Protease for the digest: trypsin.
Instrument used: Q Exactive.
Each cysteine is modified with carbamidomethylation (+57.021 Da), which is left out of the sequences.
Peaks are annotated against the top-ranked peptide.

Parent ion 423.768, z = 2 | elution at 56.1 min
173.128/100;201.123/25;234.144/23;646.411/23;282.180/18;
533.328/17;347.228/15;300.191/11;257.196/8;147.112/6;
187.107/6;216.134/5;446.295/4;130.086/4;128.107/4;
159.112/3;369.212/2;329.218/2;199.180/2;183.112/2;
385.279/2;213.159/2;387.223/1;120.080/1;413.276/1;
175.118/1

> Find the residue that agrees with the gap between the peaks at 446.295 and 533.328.
Gap: 87.033 | Match: serine (S) | Residue mass: 87.032

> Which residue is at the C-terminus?
Lysine, i.e. K.

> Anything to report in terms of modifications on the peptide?
No, there is none to report.

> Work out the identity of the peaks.
y1 147.112
y2 234.144
y3 347.228
y4 446.295
y5 533.328
y6 646.411
b2 201.123
y1-NH3 130.086
y2-H2O 216.134
y3-H2O 329.218
b2-H2O 183.112
a2 173.128
int. SV-CO 159.112
int. SV 187.107
int. VL 213.159
int. LSV-H2O 282.180
int. LSV 300.191
int. SVLS 387.223
int. LLSV 413.276

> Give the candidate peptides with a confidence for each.
SLLSVLSK
Probability: 0.99

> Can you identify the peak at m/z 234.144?
You are looking at y2 at m/z 234.144, which corresponds to the last 2 residues (SK), charge 1+.

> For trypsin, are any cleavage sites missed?
No missed sites.

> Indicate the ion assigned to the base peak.
The peak at m/z 173.128 comes from a2, that is, the first 2 residues (SL), charge 1+, minus CO.

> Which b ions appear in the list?
b2.